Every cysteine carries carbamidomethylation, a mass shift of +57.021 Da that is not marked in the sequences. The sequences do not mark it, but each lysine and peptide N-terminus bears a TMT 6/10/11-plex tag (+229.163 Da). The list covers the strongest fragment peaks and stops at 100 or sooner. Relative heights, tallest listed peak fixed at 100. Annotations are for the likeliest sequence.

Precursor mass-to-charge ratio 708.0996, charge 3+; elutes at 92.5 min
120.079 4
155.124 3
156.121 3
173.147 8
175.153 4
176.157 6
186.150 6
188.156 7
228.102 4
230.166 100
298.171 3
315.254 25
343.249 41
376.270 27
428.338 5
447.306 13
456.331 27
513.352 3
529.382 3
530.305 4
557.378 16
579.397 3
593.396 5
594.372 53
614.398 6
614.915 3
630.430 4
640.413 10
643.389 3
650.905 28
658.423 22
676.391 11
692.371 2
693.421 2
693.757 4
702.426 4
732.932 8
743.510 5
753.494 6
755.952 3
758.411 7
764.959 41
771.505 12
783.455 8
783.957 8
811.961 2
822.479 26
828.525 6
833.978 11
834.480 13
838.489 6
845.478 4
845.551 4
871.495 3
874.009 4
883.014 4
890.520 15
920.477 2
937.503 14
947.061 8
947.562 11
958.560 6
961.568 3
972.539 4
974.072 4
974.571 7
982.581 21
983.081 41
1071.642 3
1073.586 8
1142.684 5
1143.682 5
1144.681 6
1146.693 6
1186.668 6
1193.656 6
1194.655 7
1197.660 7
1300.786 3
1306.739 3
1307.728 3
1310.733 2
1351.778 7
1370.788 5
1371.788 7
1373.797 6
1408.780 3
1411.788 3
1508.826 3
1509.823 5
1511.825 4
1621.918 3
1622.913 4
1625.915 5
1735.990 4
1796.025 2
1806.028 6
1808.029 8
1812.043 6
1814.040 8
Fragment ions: 376.27 is y1 +K | 447.31 is y2 +A | 594.37 is y3 +F | 822.48 is y5 +LD | 937.50 is y6 +D | 1351.78 is y8 +GK | 676.39 is y8++ | 732.93 is y9++ +I | 783.46 is y10++ +T | 833.98 is y11++ +T | 890.52 is y12++ +L | 343.25 is b1 +L | 456.33 is b2 +L | 557.38 is b3 +T | 658.42 is b4 +T | 771.51 is b5 +I | 828.53 is b6 +G | 593.40 is b7++ +K | 650.91 is b8++ +D | 764.96 is b10++ +LD | 838.49 is b11++ +F | 874.01 is b12++ +A | 692.37 is y4-NH3 | 920.48 is y6-NH3 | 640.41 is b4-H2O | 753.49 is b5-H2O | 755.95 is b10-H2O++ | 315.25 is a1 | 428.34 is a2 | 529.38 is a3 | 630.43 is a4 | 743.51 is a5 | 702.43 is prec-NH3+++ | 530.31 is int(GKD) | 643.39 is int(IGKD) | 120.08 is immonium F | 230.17 is intact tag | 783.96 is y10++ M+1 | 834.48 is y11++ M+1
Leading candidate: LLTTIGKDLDFAK
Chance of being right: 99%
Close rivals: none close
PTMs: only the fixed ones; Theoretical neutral mass: 2121.3018 Da; Precursor error: -11.7 ppm; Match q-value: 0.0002; Observed mass: 2121.277 Da; Residues the ladder does not order: L9-D10

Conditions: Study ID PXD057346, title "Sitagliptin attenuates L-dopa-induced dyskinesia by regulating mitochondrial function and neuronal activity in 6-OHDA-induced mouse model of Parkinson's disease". Sample: Mus musculus. Digestion enzyme: trypsin. Instrument: Orbitrap Exploris 240; fragmentation: HCD.